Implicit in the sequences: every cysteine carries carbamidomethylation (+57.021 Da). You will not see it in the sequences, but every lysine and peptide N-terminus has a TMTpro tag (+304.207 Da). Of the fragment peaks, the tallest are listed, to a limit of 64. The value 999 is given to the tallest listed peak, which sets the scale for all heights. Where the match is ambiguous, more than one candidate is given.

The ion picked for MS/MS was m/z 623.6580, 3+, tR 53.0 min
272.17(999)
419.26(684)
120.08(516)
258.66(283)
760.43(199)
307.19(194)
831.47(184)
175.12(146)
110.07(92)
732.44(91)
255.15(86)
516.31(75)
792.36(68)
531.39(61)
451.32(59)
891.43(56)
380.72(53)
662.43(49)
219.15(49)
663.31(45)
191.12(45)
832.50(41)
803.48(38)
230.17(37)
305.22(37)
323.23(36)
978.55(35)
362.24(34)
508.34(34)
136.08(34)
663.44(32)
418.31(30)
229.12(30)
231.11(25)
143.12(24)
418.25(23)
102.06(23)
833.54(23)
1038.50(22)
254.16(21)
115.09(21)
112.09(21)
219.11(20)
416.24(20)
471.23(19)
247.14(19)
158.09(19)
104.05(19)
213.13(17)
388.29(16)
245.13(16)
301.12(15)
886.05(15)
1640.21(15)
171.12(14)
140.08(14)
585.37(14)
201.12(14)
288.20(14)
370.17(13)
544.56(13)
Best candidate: GGPPFAFVEFEDPR [0.99]
Chemical formula: C82[13C]7H126N18[15N]2O24; Calculated mass: 1867.9429 Da; Precursor mass error: +4.9 ppm; Share of listed intensity explained: 73%; Backbone bonds with an ion: 10 of 13; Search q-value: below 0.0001; Protein: Serine/arginine-rich splicing factor 1 (Srsf1, Q6PDM2); Measured neutral mass: 1867.952 Da; Residues whose order the peaks leave open: P4-F5, F10-D12
Ion assignments: {"175.12": "y1", "272.17": "y2", "663.31": "y5", "792.36": "y6", "891.43": "y7", "1038.50": "y8", "362.24": "b1", "419.26": "b2", "516.31": "b3", "760.43": "b5", "831.47": "b6", "978.55": "b7", "158.09": "y1-17", "254.16": "y2-18", "255.15": "y2-17", "370.17": "y3-17", "732.44": "a5", "803.48": "a6", "191.12": "int(FA-28)", "201.12": "int(VE-28)", "219.11": "int(FA)", "219.15": "int(FV-28)", "229.12": "int(VE)", "245.13": "int(PF)", "247.14": "int(FV)", "102.06": "imm E", "112.09": "imm R-17", "120.08": "imm F", "305.22": "whole tag"}

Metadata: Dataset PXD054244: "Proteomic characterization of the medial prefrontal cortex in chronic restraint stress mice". The biological material was derived from Mus musculus. Sample details: material: medial prefrontal cortex. enzyme=trypsin. The data come from Orbitrap Fusion Lumos.